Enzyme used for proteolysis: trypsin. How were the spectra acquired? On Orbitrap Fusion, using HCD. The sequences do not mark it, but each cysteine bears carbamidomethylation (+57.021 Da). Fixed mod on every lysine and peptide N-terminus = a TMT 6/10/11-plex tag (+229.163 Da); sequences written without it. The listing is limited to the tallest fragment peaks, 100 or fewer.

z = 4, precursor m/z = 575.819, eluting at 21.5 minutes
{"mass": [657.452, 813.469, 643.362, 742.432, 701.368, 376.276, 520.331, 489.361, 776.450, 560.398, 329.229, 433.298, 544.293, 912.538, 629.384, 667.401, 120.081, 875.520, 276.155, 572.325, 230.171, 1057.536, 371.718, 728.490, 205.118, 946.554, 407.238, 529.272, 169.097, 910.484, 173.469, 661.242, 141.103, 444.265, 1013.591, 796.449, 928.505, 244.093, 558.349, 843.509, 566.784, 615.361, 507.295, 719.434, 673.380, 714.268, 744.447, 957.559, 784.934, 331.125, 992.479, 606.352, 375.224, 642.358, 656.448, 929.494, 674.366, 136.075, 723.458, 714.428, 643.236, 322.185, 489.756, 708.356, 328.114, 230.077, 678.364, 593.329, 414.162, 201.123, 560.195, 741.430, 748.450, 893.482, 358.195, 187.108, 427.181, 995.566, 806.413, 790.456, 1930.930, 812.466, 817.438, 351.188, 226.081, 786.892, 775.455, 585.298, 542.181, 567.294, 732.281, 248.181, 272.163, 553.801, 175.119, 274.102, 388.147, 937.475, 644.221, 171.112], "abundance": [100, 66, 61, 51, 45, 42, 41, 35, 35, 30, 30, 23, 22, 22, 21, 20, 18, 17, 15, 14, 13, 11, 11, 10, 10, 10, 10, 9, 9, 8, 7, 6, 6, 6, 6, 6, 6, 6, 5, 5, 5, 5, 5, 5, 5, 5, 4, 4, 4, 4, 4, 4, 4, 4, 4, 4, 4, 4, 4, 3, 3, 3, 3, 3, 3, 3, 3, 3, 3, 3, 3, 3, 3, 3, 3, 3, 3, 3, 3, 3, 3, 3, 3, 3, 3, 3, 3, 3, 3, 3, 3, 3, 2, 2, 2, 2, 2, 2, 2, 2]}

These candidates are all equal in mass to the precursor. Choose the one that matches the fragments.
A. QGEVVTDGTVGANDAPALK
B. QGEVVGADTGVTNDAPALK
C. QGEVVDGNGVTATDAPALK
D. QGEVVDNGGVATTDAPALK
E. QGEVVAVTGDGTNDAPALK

E, which is QGEVVAVTGDGTNDAPALK. Matching the b and y ions to the spectrum gives 11 for A, 11 for B, 10 for C, 10 for D and 14 for E.

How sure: near certain
Fragment annotation: y4 at 657.452 | b6 at 813.469 | b4 at 643.362 | b5 at 742.432 | y1 at 376.276 | y2 at 489.361 | y3 at 560.398 | y4^2+ at 329.229 | b3 at 544.293 | b7 at 912.538 | tag ion at 230.171 | y5 at 728.490 | int(AP) at 169.097 | int(AP-28) at 141.103 | b8 at 1013.591 | b6-17 at 796.449 | y6 at 843.509 | y7 at 957.559 | int(TND) at 331.125 | int(ND) at 230.077 | int(VT) at 201.123 | b8-18 at 995.566 | int(AVT) at 272.163 | int(TGD) at 274.102 | int(DGTN) at 388.147 | int(VA) at 171.112